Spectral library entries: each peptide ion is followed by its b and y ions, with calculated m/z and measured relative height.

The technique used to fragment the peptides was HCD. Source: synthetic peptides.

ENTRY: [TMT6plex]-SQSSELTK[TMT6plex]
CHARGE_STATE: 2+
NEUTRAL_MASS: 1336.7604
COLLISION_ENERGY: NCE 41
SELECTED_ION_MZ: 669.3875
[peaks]
mass_to_charge = 317.202 relInt = 28 annotation = b1
mass_to_charge = 376.276 relInt = 89 annotation = y1
mass_to_charge = 445.261 relInt = 29 annotation = b2
mass_to_charge = 477.323 relInt = 60 annotation = y2
mass_to_charge = 532.293 relInt = 23 annotation = b3
mass_to_charge = 590.407 relInt = 63 annotation = y3
mass_to_charge = 619.325 relInt = 16 annotation = b4
mass_to_charge = 719.450 relInt = 18 annotation = y4
mass_to_charge = 748.367 relInt = 100 annotation = b5
mass_to_charge = 806.482 relInt = 18 annotation = y5
mass_to_charge = 861.452 relInt = 78 annotation = b6
mass_to_charge = 893.514 relInt = 18 annotation = y6

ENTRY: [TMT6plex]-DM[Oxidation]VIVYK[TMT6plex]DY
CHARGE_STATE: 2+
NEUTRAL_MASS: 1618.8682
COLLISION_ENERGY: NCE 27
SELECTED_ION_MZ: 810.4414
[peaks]
mass_to_charge = 345.197 relInt = 31 annotation = b1
mass_to_charge = 492.233 relInt = 11 annotation = b2
mass_to_charge = 591.301 relInt = 18 annotation = b3
mass_to_charge = 638.346 relInt = 5 annotation = y8^2
mass_to_charge = 654.366 relInt = 20 annotation = y3
mass_to_charge = 662.391 relInt = 24 annotation = b7^2
mass_to_charge = 704.385 relInt = 24 annotation = b4
mass_to_charge = 719.904 relInt = 100 annotation = b8^2
mass_to_charge = 803.453 relInt = 38 annotation = b5
mass_to_charge = 817.429 relInt = 46 annotation = y4
mass_to_charge = 916.498 relInt = 42 annotation = y5
mass_to_charge = 966.517 relInt = 11 annotation = b6
mass_to_charge = 1029.582 relInt = 39 annotation = y6
mass_to_charge = 1128.650 relInt = 15 annotation = y7
mass_to_charge = 1275.686 relInt = 11 annotation = y8

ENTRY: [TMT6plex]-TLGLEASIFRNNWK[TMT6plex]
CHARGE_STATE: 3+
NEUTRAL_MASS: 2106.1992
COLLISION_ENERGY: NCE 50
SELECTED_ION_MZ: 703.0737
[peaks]
mass_to_charge = 331.218 relInt = 72 annotation = b1
mass_to_charge = 376.276 relInt = 65 annotation = y1
mass_to_charge = 444.302 relInt = 34 annotation = b2
mass_to_charge = 501.323 relInt = 100 annotation = b3
mass_to_charge = 562.355 relInt = 25 annotation = y2
mass_to_charge = 614.407 relInt = 63 annotation = b4
mass_to_charge = 659.390 relInt = 6 annotation = b10^2
mass_to_charge = 676.398 relInt = 12 annotation = y3
mass_to_charge = 743.450 relInt = 73 annotation = b5
mass_to_charge = 790.441 relInt = 12 annotation = y4
mass_to_charge = 814.487 relInt = 30 annotation = b6
mass_to_charge = 901.519 relInt = 24 annotation = b7
mass_to_charge = 1364.764 relInt = 2 annotation = y9

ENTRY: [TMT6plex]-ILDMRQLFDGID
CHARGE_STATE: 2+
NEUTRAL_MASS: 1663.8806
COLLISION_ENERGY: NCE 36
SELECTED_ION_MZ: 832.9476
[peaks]
mass_to_charge = 247.129 relInt = 2 annotation = y2
mass_to_charge = 343.254 relInt = 20 annotation = b1
mass_to_charge = 456.338 relInt = 8 annotation = b2
mass_to_charge = 493.786 relInt = 5 annotation = b6^2
mass_to_charge = 550.328 relInt = 4 annotation = b7^2
mass_to_charge = 566.246 relInt = 1 annotation = y5
mass_to_charge = 571.365 relInt = 65 annotation = b3
mass_to_charge = 623.863 relInt = 4 annotation = b8^2
mass_to_charge = 681.376 relInt = 100 annotation = b9^2
mass_to_charge = 702.406 relInt = 5 annotation = b4
mass_to_charge = 709.887 relInt = 32 annotation = b10^2
mass_to_charge = 766.429 relInt = 16 annotation = b11^2
mass_to_charge = 858.507 relInt = 3 annotation = b5
mass_to_charge = 963.489 relInt = 2 annotation = y8
mass_to_charge = 1094.530 relInt = 34 annotation = y9
mass_to_charge = 1209.557 relInt = 3 annotation = y10
mass_to_charge = 1322.641 relInt = 6 annotation = y11
mass_to_charge = 1418.766 relInt = 2 annotation = b10

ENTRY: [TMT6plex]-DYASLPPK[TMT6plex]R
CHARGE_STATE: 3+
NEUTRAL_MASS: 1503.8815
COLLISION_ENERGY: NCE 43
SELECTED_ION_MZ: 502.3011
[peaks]
mass_to_charge = 175.119 relInt = 98 annotation = y1
mass_to_charge = 266.692 relInt = 1 annotation = y2^2
mass_to_charge = 315.218 relInt = 7 annotation = y3^2
mass_to_charge = 345.197 relInt = 84 annotation = b1
mass_to_charge = 363.745 relInt = 58 annotation = y4^2
mass_to_charge = 420.287 relInt = 8 annotation = y5^2
mass_to_charge = 463.803 relInt = 7 annotation = y6^2
mass_to_charge = 499.321 relInt = 11 annotation = y7^2
mass_to_charge = 508.260 relInt = 46 annotation = b2
mass_to_charge = 532.377 relInt = 1 annotation = y2
mass_to_charge = 579.298 relInt = 64 annotation = b3
mass_to_charge = 580.853 relInt = 34 annotation = y8^2
mass_to_charge = 629.430 relInt = 11 annotation = y3
mass_to_charge = 665.892 relInt = 12 annotation = b8^2
mass_to_charge = 666.330 relInt = 100 annotation = b4
mass_to_charge = 726.482 relInt = 36 annotation = y4
mass_to_charge = 779.414 relInt = 23 annotation = b5
mass_to_charge = 839.566 relInt = 4 annotation = y5
mass_to_charge = 926.598 relInt = 7 annotation = y6
mass_to_charge = 997.636 relInt = 5 annotation = y7

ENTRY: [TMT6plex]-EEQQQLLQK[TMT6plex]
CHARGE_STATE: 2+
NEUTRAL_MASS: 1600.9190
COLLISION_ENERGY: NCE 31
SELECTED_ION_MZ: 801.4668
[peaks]
mass_to_charge = 359.213 relInt = 61 annotation = b1
mass_to_charge = 376.276 relInt = 100 annotation = y1
mass_to_charge = 488.255 relInt = 59 annotation = b2
mass_to_charge = 504.334 relInt = 92 annotation = y2
mass_to_charge = 616.314 relInt = 43 annotation = b3
mass_to_charge = 617.418 relInt = 74 annotation = y3
mass_to_charge = 730.502 relInt = 48 annotation = y4
mass_to_charge = 744.373 relInt = 44 annotation = b4
mass_to_charge = 858.561 relInt = 44 annotation = y5
mass_to_charge = 872.431 relInt = 52 annotation = b5
mass_to_charge = 985.515 relInt = 73 annotation = b6
mass_to_charge = 986.620 relInt = 25 annotation = y6
mass_to_charge = 1098.599 relInt = 74 annotation = b7
mass_to_charge = 1114.678 relInt = 44 annotation = y7
mass_to_charge = 1226.658 relInt = 69 annotation = b8
mass_to_charge = 1243.721 relInt = 42 annotation = y8

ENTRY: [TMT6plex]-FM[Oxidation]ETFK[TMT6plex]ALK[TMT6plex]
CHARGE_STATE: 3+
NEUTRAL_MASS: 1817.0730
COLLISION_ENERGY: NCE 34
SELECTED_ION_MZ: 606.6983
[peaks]
mass_to_charge = 376.276 relInt = 72 annotation = y1
mass_to_charge = 377.239 relInt = 52 annotation = b1
mass_to_charge = 459.331 relInt = 37 annotation = y4^2
mass_to_charge = 489.360 relInt = 41 annotation = y2
mass_to_charge = 524.274 relInt = 8 annotation = b2
mass_to_charge = 532.865 relInt = 70 annotation = y5^2
mass_to_charge = 560.397 relInt = 61 annotation = y3
mass_to_charge = 583.389 relInt = 100 annotation = y6^2
mass_to_charge = 629.849 relInt = 35 annotation = b6^2
mass_to_charge = 647.910 relInt = 45 annotation = y7^2
mass_to_charge = 653.317 relInt = 21 annotation = b3
mass_to_charge = 665.367 relInt = 28 annotation = b7^2
mass_to_charge = 721.428 relInt = 33 annotation = y8^2
mass_to_charge = 721.910 relInt = 41 annotation = b8^2
mass_to_charge = 917.655 relInt = 8 annotation = y4

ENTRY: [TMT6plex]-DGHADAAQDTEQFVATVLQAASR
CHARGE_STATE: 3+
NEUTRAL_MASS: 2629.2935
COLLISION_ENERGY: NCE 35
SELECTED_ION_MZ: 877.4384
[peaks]
mass_to_charge = 175.119 relInt = 9 annotation = y1
mass_to_charge = 262.151 relInt = 7 annotation = y2
mass_to_charge = 270.142 relInt = 8 annotation = b3^2
mass_to_charge = 305.661 relInt = 4 annotation = b4^2
mass_to_charge = 333.188 relInt = 7 annotation = y3
mass_to_charge = 345.197 relInt = 7 annotation = b1
mass_to_charge = 363.174 relInt = 49 annotation = b5^2
mass_to_charge = 398.693 relInt = 50 annotation = b6^2
mass_to_charge = 402.219 relInt = 5 annotation = b2
mass_to_charge = 404.225 relInt = 14 annotation = y4
mass_to_charge = 434.212 relInt = 33 annotation = b7^2
mass_to_charge = 498.241 relInt = 29 annotation = b8^2
mass_to_charge = 532.284 relInt = 18 annotation = y5
mass_to_charge = 539.278 relInt = 20 annotation = b3
mass_to_charge = 555.754 relInt = 56 annotation = b9^2
mass_to_charge = 606.278 relInt = 23 annotation = b10^2
mass_to_charge = 610.315 relInt = 15 annotation = b4
mass_to_charge = 645.368 relInt = 37 annotation = y6
mass_to_charge = 670.799 relInt = 34 annotation = b11^2
mass_to_charge = 725.342 relInt = 36 annotation = b5
mass_to_charge = 734.829 relInt = 58 annotation = b12^2
mass_to_charge = 744.436 relInt = 24 annotation = y7
mass_to_charge = 796.379 relInt = 31 annotation = b6
mass_to_charge = 808.363 relInt = 25 annotation = b13^2
mass_to_charge = 845.484 relInt = 50 annotation = y8
mass_to_charge = 857.897 relInt = 6 annotation = b14^2
mass_to_charge = 867.416 relInt = 44 annotation = b7
mass_to_charge = 893.416 relInt = 2 annotation = b15^2
mass_to_charge = 916.521 relInt = 100 annotation = y9
mass_to_charge = 995.474 relInt = 20 annotation = b8
mass_to_charge = 1015.589 relInt = 68 annotation = y10
mass_to_charge = 1110.501 relInt = 20 annotation = b9
mass_to_charge = 1162.658 relInt = 46 annotation = y11
mass_to_charge = 1211.549 relInt = 4 annotation = b10
mass_to_charge = 1290.716 relInt = 23 annotation = y12
mass_to_charge = 1340.592 relInt = 14 annotation = b11
mass_to_charge = 1419.759 relInt = 10 annotation = y13
mass_to_charge = 1468.650 relInt = 4 annotation = b12
mass_to_charge = 1520.807 relInt = 5 annotation = y14
mass_to_charge = 1615.719 relInt = 1 annotation = b13
mass_to_charge = 1635.834 relInt = 4 annotation = y15

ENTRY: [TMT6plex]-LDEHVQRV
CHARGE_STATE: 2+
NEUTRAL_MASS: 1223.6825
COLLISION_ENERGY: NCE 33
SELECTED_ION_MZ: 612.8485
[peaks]
mass_to_charge = 274.187 relInt = 8 annotation = y2
mass_to_charge = 343.254 relInt = 23 annotation = b1
mass_to_charge = 362.695 relInt = 18 annotation = b4^2
mass_to_charge = 402.246 relInt = 8 annotation = y3
mass_to_charge = 412.229 relInt = 11 annotation = b5^2
mass_to_charge = 458.281 relInt = 100 annotation = b2
mass_to_charge = 476.258 relInt = 21 annotation = b6^2
mass_to_charge = 501.314 relInt = 7 annotation = y4
mass_to_charge = 554.309 relInt = 68 annotation = b7^2
mass_to_charge = 587.324 relInt = 44 annotation = b3
mass_to_charge = 638.373 relInt = 46 annotation = y5
mass_to_charge = 724.383 relInt = 26 annotation = b4
mass_to_charge = 767.416 relInt = 70 annotation = y6
mass_to_charge = 823.451 relInt = 27 annotation = b5
mass_to_charge = 882.443 relInt = 25 annotation = y7
mass_to_charge = 951.510 relInt = 6 annotation = b6

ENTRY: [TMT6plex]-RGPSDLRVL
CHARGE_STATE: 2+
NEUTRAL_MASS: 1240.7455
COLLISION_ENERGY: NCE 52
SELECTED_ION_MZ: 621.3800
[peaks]
mass_to_charge = 132.102 relInt = 8 annotation = y1
mass_to_charge = 231.170 relInt = 22 annotation = y2
mass_to_charge = 314.192 relInt = 4 annotation = b4^2
mass_to_charge = 371.706 relInt = 100 annotation = b5^2
mass_to_charge = 386.271 relInt = 34 annotation = b1
mass_to_charge = 387.271 relInt = 78 annotation = y3
mass_to_charge = 428.248 relInt = 3 annotation = b6^2
mass_to_charge = 443.293 relInt = 5 annotation = b2
mass_to_charge = 500.355 relInt = 77 annotation = y4
mass_to_charge = 506.298 relInt = 1 annotation = b7^2
mass_to_charge = 540.346 relInt = 1 annotation = b3
mass_to_charge = 615.382 relInt = 2 annotation = y5
mass_to_charge = 627.378 relInt = 9 annotation = b4
mass_to_charge = 702.414 relInt = 2 annotation = y6
mass_to_charge = 742.405 relInt = 33 annotation = b5
mass_to_charge = 799.467 relInt = 2 annotation = y7
mass_to_charge = 855.489 relInt = 9 annotation = b6
mass_to_charge = 856.489 relInt = 8 annotation = y8

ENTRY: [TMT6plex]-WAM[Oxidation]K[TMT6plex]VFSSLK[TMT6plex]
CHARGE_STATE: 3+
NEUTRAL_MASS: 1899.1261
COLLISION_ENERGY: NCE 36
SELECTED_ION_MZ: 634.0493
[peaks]
mass_to_charge = 376.276 relInt = 80 annotation = y1
mass_to_charge = 416.250 relInt = 70 annotation = b1
mass_to_charge = 487.287 relInt = 30 annotation = b2
mass_to_charge = 489.360 relInt = 30 annotation = y2
mass_to_charge = 496.294 relInt = 20 annotation = b4^2
mass_to_charge = 545.828 relInt = 30 annotation = b5^2
mass_to_charge = 576.392 relInt = 50 annotation = y3
mass_to_charge = 619.362 relInt = 20 annotation = b6^2
mass_to_charge = 633.913 relInt = 60 annotation = y7^2
mass_to_charge = 662.878 relInt = 10 annotation = b7^2
mass_to_charge = 663.424 relInt = 90 annotation = y4
mass_to_charge = 706.394 relInt = 10 annotation = b8^2
mass_to_charge = 707.431 relInt = 10 annotation = y8^2
mass_to_charge = 742.949 relInt = 30 annotation = y9^2
mass_to_charge = 762.936 relInt = 10 annotation = b9^2
mass_to_charge = 810.492 relInt = 100 annotation = y5
mass_to_charge = 909.561 relInt = 30 annotation = y6
mass_to_charge = 1524.865 relInt = 20 annotation = b9

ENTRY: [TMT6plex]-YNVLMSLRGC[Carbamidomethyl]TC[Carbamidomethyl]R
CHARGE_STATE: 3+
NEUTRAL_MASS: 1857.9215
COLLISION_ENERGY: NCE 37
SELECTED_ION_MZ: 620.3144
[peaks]
mass_to_charge = 175.119 relInt = 31 annotation = y1
mass_to_charge = 335.150 relInt = 4 annotation = y2
mass_to_charge = 393.234 relInt = 12 annotation = b1
mass_to_charge = 436.197 relInt = 5 annotation = y3
mass_to_charge = 507.276 relInt = 66 annotation = b2
mass_to_charge = 570.757 relInt = 6 annotation = y9^2
mass_to_charge = 596.228 relInt = 5 annotation = y4
mass_to_charge = 603.847 relInt = 10 annotation = b8^2
mass_to_charge = 606.345 relInt = 100 annotation = b3
mass_to_charge = 627.299 relInt = 6 annotation = y10^2
mass_to_charge = 632.358 relInt = 5 annotation = b9^2
mass_to_charge = 653.249 relInt = 56 annotation = y5
mass_to_charge = 676.833 relInt = 6 annotation = y11^2
mass_to_charge = 712.373 relInt = 9 annotation = b10^2
mass_to_charge = 719.429 relInt = 54 annotation = b4
mass_to_charge = 733.855 relInt = 26 annotation = y12^2
mass_to_charge = 762.897 relInt = 12 annotation = b11^2
mass_to_charge = 842.912 relInt = 27 annotation = b12^2
mass_to_charge = 850.469 relInt = 21 annotation = b5
mass_to_charge = 937.501 relInt = 18 annotation = b6
mass_to_charge = 1050.586 relInt = 5 annotation = b7

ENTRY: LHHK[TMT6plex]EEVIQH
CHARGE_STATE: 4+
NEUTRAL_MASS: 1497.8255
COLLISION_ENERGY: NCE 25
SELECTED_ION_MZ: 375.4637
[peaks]
mass_to_charge = 156.077 relInt = 100 annotation = y1
mass_to_charge = 194.608 relInt = 5 annotation = b3^2
mass_to_charge = 199.113 relInt = 7 annotation = y3^2
mass_to_charge = 251.150 relInt = 29 annotation = b2
mass_to_charge = 284.135 relInt = 14 annotation = y2
mass_to_charge = 292.175 relInt = 10 annotation = b5^3
mass_to_charge = 335.189 relInt = 34 annotation = b6^3
mass_to_charge = 368.212 relInt = 10 annotation = b7^3
mass_to_charge = 373.237 relInt = 18 annotation = b4^2
mass_to_charge = 388.209 relInt = 9 annotation = b3
mass_to_charge = 397.219 relInt = 45 annotation = y3
mass_to_charge = 416.901 relInt = 10 annotation = y8^3
mass_to_charge = 437.758 relInt = 30 annotation = b5^2
mass_to_charge = 462.588 relInt = 31 annotation = y9^3
mass_to_charge = 496.288 relInt = 8 annotation = y4
mass_to_charge = 502.280 relInt = 70 annotation = b6^2
mass_to_charge = 551.814 relInt = 46 annotation = b7^2
mass_to_charge = 556.319 relInt = 8 annotation = y7^2
mass_to_charge = 608.356 relInt = 10 annotation = b8^2
mass_to_charge = 625.330 relInt = 6 annotation = y5

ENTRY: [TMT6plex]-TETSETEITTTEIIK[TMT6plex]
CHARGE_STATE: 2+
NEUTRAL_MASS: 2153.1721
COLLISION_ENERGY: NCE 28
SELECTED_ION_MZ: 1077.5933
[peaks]
mass_to_charge = 331.218 relInt = 18 annotation = b1
mass_to_charge = 376.276 relInt = 100 annotation = y1
mass_to_charge = 460.260 relInt = 33 annotation = b2
mass_to_charge = 489.360 relInt = 44 annotation = y2
mass_to_charge = 561.308 relInt = 16 annotation = b3
mass_to_charge = 602.444 relInt = 31 annotation = y3
mass_to_charge = 648.340 relInt = 15 annotation = b4
mass_to_charge = 731.486 relInt = 14 annotation = y4
mass_to_charge = 777.383 relInt = 33 annotation = b5
mass_to_charge = 832.534 relInt = 17 annotation = y5
mass_to_charge = 878.430 relInt = 24 annotation = b6
mass_to_charge = 933.582 relInt = 24 annotation = y6
mass_to_charge = 1007.473 relInt = 43 annotation = b7
mass_to_charge = 1034.630 relInt = 52 annotation = y7
mass_to_charge = 1120.557 relInt = 59 annotation = b8
mass_to_charge = 1147.714 relInt = 34 annotation = y8
mass_to_charge = 1221.605 relInt = 29 annotation = b9
mass_to_charge = 1276.756 relInt = 14 annotation = y9
mass_to_charge = 1322.652 relInt = 14 annotation = b10
mass_to_charge = 1377.804 relInt = 25 annotation = y10
mass_to_charge = 1665.827 relInt = 19 annotation = b13
mass_to_charge = 1778.911 relInt = 19 annotation = b14